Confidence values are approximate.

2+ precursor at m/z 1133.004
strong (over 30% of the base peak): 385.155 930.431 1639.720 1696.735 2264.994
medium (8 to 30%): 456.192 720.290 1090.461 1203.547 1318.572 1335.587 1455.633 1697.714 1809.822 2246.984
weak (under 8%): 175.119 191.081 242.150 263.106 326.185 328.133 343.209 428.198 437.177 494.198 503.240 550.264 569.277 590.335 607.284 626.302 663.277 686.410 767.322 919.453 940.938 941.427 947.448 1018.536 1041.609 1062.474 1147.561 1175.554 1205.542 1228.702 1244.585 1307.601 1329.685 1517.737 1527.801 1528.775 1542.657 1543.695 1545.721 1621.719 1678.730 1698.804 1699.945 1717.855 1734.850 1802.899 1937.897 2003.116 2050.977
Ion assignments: {"y1 +R": 175.119, "y3 +PA": 343.209, "y4 +C[Carbamidomethyl]": 503.240, "y5 +C[Carbamidomethyl]": 663.277, "y6 +G": 720.290, "y8 +PI": 930.431, "y9 +C[Carbamidomethyl]": 1090.461, "y10 +L": 1203.547, "y11 +D": 1318.572, "y12 +H": 1455.633, "y13 +S": 1542.657, "y14 +P": 1639.720, "y15 +G": 1696.735, "y16 +L": 1809.822, "y17^2+ +A": 940.938, "y18 +G": 1937.897, "y19 +L": 2050.977, "b3 +C[Pyro-carbamidomethyl]AL": 328.133, "b4 +G": 385.155, "b5 +A": 456.192, "b6 +L": 569.277, "b7 +G": 626.302, "b10 +PSH": 947.448, "b11 +D": 1062.474, "b12 +L": 1175.554, "b13 +C[Carbamidomethyl]": 1335.587, "b15 +PI": 1545.721, "y3-17": 326.185, "y14-18": 1621.719, "y15-18": 1678.730, "a5": 428.198, "a10": 919.453, "a12": 1147.561, "a15": 1517.737, "internal-ALG": 242.150, "internal-PSHD": 437.177, "internal-PSHDL": 550.264}
Plausible peptides:
  C[Pyro-carbamidomethyl]ALGALGPSHDLC[Carbamidomethyl]PIGC[Carbamidomethyl]C[Carbamidomethyl]PAR (confidence 75%)
Neutral mass: 2263.993 Da

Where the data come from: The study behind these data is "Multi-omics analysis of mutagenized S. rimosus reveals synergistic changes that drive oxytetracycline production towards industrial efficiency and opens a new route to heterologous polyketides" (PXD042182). Species sampled: Streptomyces rimosus subsp. rimosus. Recorded for this sample: material: cells. Digestion of the proteins employed trypsin. MS used: Q Exactive HF. Multiply charged fragments may be listed at their singly charged m/z, since the data were charge-deconvoluted.